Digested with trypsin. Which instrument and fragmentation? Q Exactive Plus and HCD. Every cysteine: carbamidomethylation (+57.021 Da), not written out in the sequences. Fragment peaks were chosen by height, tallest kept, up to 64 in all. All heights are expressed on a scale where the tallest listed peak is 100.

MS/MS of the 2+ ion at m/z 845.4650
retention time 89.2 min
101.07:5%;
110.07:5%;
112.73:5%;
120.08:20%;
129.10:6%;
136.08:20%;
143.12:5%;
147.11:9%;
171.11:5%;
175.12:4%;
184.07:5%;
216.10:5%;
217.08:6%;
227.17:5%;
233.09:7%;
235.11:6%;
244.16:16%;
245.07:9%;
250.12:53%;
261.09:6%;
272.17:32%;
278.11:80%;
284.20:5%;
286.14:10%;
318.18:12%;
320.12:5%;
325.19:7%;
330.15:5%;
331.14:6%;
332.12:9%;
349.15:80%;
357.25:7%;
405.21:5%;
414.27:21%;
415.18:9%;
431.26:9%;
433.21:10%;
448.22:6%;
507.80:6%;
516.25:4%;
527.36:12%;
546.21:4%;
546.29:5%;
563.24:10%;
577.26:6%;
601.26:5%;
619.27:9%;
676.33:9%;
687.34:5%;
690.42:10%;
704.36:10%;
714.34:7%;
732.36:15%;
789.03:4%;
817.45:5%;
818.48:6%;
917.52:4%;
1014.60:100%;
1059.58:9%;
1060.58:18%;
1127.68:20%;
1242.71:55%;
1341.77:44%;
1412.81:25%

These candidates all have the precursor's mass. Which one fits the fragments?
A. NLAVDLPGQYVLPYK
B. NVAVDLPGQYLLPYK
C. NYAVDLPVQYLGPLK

Select C (NYAVDLPVQYLGPLK). For the b and y ions, the match counts are 1 for A, 1 for B and 17 for C.

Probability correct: 99%
Fragment annotation: 101.07 is Imm-Q, 129.10 is y1-H2O, 136.08 is Imm-Y, 143.12 is int. AV-CO, 147.11 is y1, 171.11 is int. AV, 235.11 is int. YA, 250.12 is a2, 261.09 is b2-NH3, 278.11 is b2, 286.14 is int. AVD, 325.19 is int. PVQ, 331.14 is b3-H2O, 332.12 is b3-NH3, 349.15 is b3, 357.25 is y3, 405.21 is int. QYL, 414.27 is y4, 448.22 is b4, 507.80 is y9^2, 527.36 is y5, 546.21 is b5-NH3, 563.24 is b5, 676.33 is b6, 690.42 is y6, 818.48 is y7, 1014.60 is y9, 1127.68 is y10, 1242.71 is y11, 1341.77 is y12, 1412.81 is y13